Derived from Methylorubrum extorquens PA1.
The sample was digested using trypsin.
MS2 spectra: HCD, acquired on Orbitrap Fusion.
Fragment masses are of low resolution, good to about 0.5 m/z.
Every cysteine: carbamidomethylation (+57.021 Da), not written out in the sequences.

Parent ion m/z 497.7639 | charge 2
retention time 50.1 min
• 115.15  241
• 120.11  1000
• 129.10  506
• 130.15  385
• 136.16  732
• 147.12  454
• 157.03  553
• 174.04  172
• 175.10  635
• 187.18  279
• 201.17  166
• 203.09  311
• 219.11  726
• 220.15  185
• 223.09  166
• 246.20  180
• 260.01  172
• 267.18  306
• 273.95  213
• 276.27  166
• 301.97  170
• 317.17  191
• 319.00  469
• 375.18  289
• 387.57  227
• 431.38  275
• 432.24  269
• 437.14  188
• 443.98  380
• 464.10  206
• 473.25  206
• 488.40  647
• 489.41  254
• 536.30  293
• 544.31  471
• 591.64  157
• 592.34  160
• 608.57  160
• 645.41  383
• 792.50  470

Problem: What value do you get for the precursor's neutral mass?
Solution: Using (m/z − 1.00728) × 2, the mass is 993.513 Da.

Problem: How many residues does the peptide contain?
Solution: 9 residues long.

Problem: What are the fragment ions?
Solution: 120.11 Imm-F, 129.10 y1-H2O, 147.12 y1, 175.10 a2, 203.09 b2, 317.17 y3, 431.38 y4, 536.30 a5, 544.31 y5, 645.41 y6, 792.50 y7

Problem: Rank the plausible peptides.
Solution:
  SDFTLNGIK (99%)

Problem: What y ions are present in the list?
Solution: y1, y3, y4, y5, y6 and y7.

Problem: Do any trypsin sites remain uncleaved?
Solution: The peptide contains none.

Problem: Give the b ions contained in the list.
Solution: b2.